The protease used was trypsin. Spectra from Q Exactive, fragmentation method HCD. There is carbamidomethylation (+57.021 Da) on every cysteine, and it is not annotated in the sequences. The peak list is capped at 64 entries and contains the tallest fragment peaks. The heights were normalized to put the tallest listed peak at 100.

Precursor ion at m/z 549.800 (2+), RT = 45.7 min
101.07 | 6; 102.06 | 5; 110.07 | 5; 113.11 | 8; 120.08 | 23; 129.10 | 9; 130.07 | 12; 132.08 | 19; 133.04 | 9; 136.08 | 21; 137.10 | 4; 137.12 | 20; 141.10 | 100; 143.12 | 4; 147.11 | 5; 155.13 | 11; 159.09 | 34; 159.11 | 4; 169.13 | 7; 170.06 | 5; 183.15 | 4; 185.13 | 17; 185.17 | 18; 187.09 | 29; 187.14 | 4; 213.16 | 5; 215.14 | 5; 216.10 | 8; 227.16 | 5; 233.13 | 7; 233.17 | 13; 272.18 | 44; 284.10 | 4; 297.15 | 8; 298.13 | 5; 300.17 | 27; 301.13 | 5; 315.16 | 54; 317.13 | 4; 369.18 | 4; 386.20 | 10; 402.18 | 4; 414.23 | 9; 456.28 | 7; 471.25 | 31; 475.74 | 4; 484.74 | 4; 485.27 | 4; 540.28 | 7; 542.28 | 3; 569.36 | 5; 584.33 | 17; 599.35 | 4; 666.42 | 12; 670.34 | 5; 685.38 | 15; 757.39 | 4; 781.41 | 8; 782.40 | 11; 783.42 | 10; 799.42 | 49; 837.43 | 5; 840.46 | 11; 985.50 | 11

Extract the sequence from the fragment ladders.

For the precursor at m/z 549.800 in charge state 2+, the neutral mass is 1097.585 Da.

The y ladder begins at 19.018 (water plus a proton) and is read from the C-terminus:
y1 155.13: +136.11 = K(+8.01)
y2 315.16: +160.03 = C(+57.02)
y3 414.23: +99.07 = V
y4 471.25: +57.02 = G
y5 584.33: +113.08 = L/I
y7 799.42: +215.09 = a gap consistent with N + T, or Q + S
y8 985.50: +186.08 = W
MH+ exceeds the last y ion by 113.09, corresponding to L/I

What the steps support is LW{215.09}LGVCK[Label:13C(6)15N(2)]; they leave the rest open. Leu and Ile weigh the same, so both are written L.

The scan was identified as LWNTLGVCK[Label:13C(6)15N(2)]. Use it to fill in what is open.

The gap of 215.09 is NT, calculated 215.091.
The whole peptide comes to 1097.578 Da, against 1097.585 measured.

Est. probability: 0.99
Identified fragments:
- imm(C(cam)), 133.04
- y1-H2O, 137.12
- y1, 155.13
- imm(W), 159.09
- a2, 272.18
- y2-H2O, 297.15
- y2-NH3, 298.13
- b2, 300.17
- y2, 315.16
- int(GVC), 317.13
- int(NTLG), 386.20
- int(WNT), 402.18
- y3, 414.23
- y4, 471.25
- y8-NH3²⁺, 484.74
- y5, 584.33
- y7-H2O, 781.41
- y7-NH3, 782.40
- y7, 799.42
- y8, 985.50